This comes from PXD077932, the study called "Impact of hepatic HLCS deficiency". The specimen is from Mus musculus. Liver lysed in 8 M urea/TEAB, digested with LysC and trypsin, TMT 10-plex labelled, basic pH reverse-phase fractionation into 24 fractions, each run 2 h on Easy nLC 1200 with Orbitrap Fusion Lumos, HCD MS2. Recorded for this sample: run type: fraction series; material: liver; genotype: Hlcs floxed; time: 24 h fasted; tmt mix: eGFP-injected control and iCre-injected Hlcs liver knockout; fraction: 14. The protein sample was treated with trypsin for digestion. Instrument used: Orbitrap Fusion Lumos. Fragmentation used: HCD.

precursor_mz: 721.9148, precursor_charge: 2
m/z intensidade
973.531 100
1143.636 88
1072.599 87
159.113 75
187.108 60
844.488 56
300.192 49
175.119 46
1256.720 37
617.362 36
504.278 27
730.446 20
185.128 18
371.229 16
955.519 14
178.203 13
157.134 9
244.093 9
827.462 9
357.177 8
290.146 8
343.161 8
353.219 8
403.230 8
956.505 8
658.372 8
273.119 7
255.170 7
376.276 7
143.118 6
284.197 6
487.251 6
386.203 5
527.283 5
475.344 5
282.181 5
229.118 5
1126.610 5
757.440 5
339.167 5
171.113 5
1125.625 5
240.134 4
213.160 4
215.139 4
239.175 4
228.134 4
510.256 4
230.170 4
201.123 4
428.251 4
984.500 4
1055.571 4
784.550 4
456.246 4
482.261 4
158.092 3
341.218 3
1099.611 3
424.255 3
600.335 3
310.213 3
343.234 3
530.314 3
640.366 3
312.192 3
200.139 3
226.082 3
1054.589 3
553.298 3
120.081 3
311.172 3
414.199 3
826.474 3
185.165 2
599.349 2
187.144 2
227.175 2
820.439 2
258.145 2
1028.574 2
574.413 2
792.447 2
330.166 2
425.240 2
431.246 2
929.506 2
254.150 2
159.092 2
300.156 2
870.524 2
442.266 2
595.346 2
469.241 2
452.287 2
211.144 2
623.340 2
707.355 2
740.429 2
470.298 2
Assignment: SVLAVENLLTLDR - 99%
Calculated mass: 1441.8140 Da
Matched intensity: 86%
Cleavages seen: 11 of 12
Protein match: Kinesin family member 13B (Kif13b, A0A286YCV9)
Order taken from the database: S1-V2
Assigned peaks:
mz,ion
143.118,AV-CO internal
157.134,LA-CO internal
158.092,y1-NH3
159.113,a2
171.113,AV internal
175.119,y1
185.128,LA internal
185.165,VL-CO internal
187.108,b2
187.144,LT-CO internal
200.139,NL-CO internal
201.123,VE-CO internal
213.160,VL internal
215.139,LT internal
226.082,EN-H2O internal
227.175,LL internal
228.134,NL internal
229.118,VE internal
244.093,EN internal
273.119,y2-NH3
282.181,b3-H2O
284.197,VLA internal
290.146,y2
300.156,AVE internal
300.192,b3
330.166,TLD internal
339.167,ENL-H2O internal
341.218,NLL internal
343.161,VEN internal
343.234,a4
353.219,b4-H2O
357.177,ENL internal
371.229,b4
386.203,y3-NH3
403.230,y3
414.199,AVEN internal
442.266,NLLT internal
452.287,b5-H2O
456.246,VENL internal
470.298,b5
487.251,y4-NH3
504.278,y4
600.335,y5-NH3
617.362,y5
730.446,y6
826.474,b8
827.462,y7-NH3
844.488,y7
955.519,y8-H2O
956.505,y8-NH3
973.531,y8
1054.589,y9-H2O
1055.571,y9-NH3
1072.599,y9
1125.625,y10-H2O
1126.610,y10-NH3
1143.636,y10
1256.720,y11